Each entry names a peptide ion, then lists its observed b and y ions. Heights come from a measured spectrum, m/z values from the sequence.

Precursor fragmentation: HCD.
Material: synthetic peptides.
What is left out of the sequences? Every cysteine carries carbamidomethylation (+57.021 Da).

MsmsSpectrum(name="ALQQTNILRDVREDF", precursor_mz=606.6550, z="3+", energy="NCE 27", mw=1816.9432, peaks=[(817.418, 100, "y13++"), (753.389, 76, "y12++"), (689.360, 32, "y11++"), (185.128, 20, "b2"), (638.836, 10, "y10++"), (166.086, 9, "y1"), (441.246, 6, "b4"), (525.272, 6, "y8++"), (665.325, 6, "y5"), (313.187, 5, "b3"), (581.814, 4, "y9++"), (468.730, 3, "y7++")])

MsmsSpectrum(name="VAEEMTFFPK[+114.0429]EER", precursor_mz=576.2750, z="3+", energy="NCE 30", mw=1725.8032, peaks=[(772.395, 100, "y5"), (386.701, 56, "y5++"), (919.463, 36, "y6"), (171.113, 20, "b2"), (1066.532, 17, "y7"), (460.235, 16, "y6++"), (1167.579, 14, "y8"), (675.342, 8, "y4"), (304.162, 7, "y2"), (433.204, 6, "y3"), (175.119, 4, "y1"), (1298.620, 4, "y9"), (300.155, 3, "b3"), (429.198, 3, "b4"), (560.238, 3, "b5"), (661.286, 3, "b6"), (808.355, 3, "b7"), (533.769, 2, "y7++"), (584.293, 2, "y8++"), (649.814, 2, "y9++"), (714.335, 2, "y10++"), (778.856, 2, "y11++"), (814.375, 2, "y12++")])

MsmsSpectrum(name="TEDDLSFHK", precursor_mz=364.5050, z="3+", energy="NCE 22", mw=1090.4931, peaks=[(431.209, 100, "y7++"), (518.272, 80, "y4"), (495.730, 58, "y8++"), (316.182, 41, "y5++"), (231.098, 37, "b2"), (461.151, 31, "b4"), (631.356, 23, "y5"), (284.172, 19, "y2"), (373.695, 19, "y6++"), (147.113, 13, "y1"), (259.640, 11, "y4++"), (746.383, 11, "y6"), (346.124, 8, "b3"), (216.124, 3, "y3++"), (574.235, 3, "b5"), (861.410, 3, "y7"), (473.201, 2, "b8++")])

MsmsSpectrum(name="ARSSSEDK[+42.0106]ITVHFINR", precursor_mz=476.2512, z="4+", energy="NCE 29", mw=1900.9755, peaks=[(343.690, 100, "y5++"), (500.290, 98, "y8++"), (443.748, 96, "y7++"), (549.314, 66, "y4"), (686.373, 60, "y5"), (489.242, 48, "b5"), (642.857, 39, "y10++"), (585.343, 36, "y9++"), (618.284, 33, "b6"), (886.489, 31, "y7"), (393.224, 29, "y6++"), (733.311, 26, "b7"), (785.442, 22, "y6"), (402.210, 17, "b4"), (402.246, 16, "y3"), (903.417, 14, "b8"), (289.162, 11, "y2"), (175.119, 10, "y1"), (707.378, 10, "y11++"), (999.573, 9, "y8"), (390.565, 8, "y9+++"), (228.146, 7, "b2"), (315.178, 5, "b3"), (428.907, 3, "y10+++"), (452.212, 2, "b8++"), (158.092, 1, "b3++")])

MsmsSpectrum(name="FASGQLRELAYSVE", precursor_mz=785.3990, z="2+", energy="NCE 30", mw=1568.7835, peaks=[(247.129, 100, "y2"), (1073.574, 94, "b10"), (148.060, 82, "y1"), (1236.637, 72, "b11"), (1323.669, 57, "b12"), (219.113, 50, "b2"), (1002.537, 43, "b9"), (1351.685, 33, "y12"), (537.291, 30, "b10++"), (334.161, 27, "y3"), (501.772, 22, "b9++"), (889.453, 17, "b8"), (966.489, 15, "y8"), (306.145, 14, "b3"), (497.224, 14, "y4"), (662.338, 11, "b12++"), (760.410, 11, "b7"), (1264.653, 11, "y11"), (1422.722, 10, "y13"), (445.230, 9, "b8++"), (1079.573, 9, "y9"), (604.309, 8, "b6"), (618.822, 7, "b11++"), (491.225, 6, "b5"), (568.261, 3, "y5"), (363.166, 2, "b4")])